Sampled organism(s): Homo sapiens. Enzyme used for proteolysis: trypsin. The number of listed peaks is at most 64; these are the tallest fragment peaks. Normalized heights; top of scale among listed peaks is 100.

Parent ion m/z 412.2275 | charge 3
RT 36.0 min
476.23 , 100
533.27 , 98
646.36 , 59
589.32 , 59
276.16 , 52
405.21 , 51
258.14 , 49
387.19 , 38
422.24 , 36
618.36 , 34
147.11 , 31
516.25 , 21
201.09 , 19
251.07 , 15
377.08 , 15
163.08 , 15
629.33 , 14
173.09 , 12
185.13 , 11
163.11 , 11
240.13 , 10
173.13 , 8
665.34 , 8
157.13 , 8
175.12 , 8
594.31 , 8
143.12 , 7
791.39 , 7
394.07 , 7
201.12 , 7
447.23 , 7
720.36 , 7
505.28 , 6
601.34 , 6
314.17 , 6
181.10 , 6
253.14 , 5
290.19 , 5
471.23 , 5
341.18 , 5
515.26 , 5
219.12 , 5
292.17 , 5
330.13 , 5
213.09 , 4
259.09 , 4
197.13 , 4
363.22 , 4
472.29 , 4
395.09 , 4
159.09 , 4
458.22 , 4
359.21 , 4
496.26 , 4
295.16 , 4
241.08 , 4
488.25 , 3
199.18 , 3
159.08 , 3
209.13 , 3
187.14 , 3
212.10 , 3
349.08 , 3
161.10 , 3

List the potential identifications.
  QFEKIAEELK | 85%

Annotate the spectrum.
y1	147.11
y5^2	295.16
int. AEE	330.13
b8^2	488.25
a4	505.28
b4-18	515.26
b4-17	516.25
b4	533.27
y5	589.32
a5	618.36
b5-17	629.33
b5	646.36

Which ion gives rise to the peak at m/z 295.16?
The ion y5^2 accounts for m/z 295.16: the last 5 residues (AEELK), charge 2+.

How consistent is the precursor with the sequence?
m/z (calc) = 412.2274; error = +0.1 ppm.

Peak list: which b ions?
b4, b5 and b8.

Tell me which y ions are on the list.
y1 and y5.